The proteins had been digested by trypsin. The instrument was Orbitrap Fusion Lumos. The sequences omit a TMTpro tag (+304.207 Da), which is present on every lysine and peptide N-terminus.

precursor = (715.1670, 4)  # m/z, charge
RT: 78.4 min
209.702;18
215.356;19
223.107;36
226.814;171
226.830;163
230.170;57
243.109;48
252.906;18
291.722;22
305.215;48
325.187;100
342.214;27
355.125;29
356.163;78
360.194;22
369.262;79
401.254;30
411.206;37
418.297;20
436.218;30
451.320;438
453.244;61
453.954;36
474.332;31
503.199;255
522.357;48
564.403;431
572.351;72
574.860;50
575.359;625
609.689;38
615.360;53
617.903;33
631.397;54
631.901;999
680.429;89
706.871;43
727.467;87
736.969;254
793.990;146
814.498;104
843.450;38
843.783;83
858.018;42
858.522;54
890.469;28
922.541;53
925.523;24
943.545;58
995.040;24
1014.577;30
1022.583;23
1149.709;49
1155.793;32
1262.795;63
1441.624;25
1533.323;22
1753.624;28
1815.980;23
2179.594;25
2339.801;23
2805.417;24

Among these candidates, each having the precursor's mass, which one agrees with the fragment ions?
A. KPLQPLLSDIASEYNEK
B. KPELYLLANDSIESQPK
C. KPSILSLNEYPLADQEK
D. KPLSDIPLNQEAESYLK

D. Number of matched b and y ions: 4 for A, 2 for B, 3 for C and 18 for D.

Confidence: confident
Peak labels:
y1+	451.320
y2+	564.403
y3+	727.467
y4+	814.498
y5+	943.545
y6+	1014.577
b1++	369.262
b3++	474.332
b5+	1149.709
b5++	575.359
b6+	1262.795
b6++	631.901
b7++	680.429
b8++	736.969
b9++	793.990
b10++	858.018
b11++	922.541
b13++	1022.583
y5-H2O+	925.523
int. NQ	243.109
int. PLN	325.187
int. PLNQ	453.244
intact tag	305.215
b10++ iso1	858.522